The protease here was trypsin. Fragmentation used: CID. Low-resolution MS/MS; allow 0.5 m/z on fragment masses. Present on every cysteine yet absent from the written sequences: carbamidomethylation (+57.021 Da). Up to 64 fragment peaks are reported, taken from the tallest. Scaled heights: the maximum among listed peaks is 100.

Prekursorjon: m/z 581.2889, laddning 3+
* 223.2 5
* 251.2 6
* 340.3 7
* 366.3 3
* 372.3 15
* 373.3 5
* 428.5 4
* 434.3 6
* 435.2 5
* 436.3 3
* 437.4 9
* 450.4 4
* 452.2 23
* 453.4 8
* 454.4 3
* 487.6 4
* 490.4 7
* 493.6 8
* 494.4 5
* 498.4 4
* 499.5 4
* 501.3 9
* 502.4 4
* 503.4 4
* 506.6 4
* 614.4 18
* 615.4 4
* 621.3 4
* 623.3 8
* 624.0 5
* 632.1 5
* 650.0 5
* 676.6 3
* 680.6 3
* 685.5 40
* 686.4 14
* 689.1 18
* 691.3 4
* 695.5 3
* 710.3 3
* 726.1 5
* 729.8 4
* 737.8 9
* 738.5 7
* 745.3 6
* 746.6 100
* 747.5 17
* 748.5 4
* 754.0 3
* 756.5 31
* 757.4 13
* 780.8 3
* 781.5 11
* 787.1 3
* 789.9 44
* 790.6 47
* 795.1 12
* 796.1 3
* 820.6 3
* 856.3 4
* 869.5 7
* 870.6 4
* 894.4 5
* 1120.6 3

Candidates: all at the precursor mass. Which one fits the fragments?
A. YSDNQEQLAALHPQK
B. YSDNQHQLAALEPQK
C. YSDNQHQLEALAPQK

YSDNQHQLAALEPQK, option B. b and y ions with a match: 11 for A, 19 for B and 17 for C.

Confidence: 0.99
Fragment annotation: a2 = 223.2, b3 = 366.3, y3 = 372.3, b7 2+ = 437.4, a4 = 452.2, b8 2+ = 493.6, y9 2+ = 499.5, y4 = 501.3, y4 13C = 502.4, y5 = 614.4, y5 13C = 615.4, b11 2+ = 621.3, y11 2+ = 632.1, y6 = 685.5, y6 13C = 686.4, y12 2+ = 689.1, b6 = 745.3, y13 2+ = 746.6, y7 = 756.5, y7 13C = 757.4, y14 2+ = 789.9, b7-NH3 = 856.3, y8 = 869.5, y8 13C = 870.6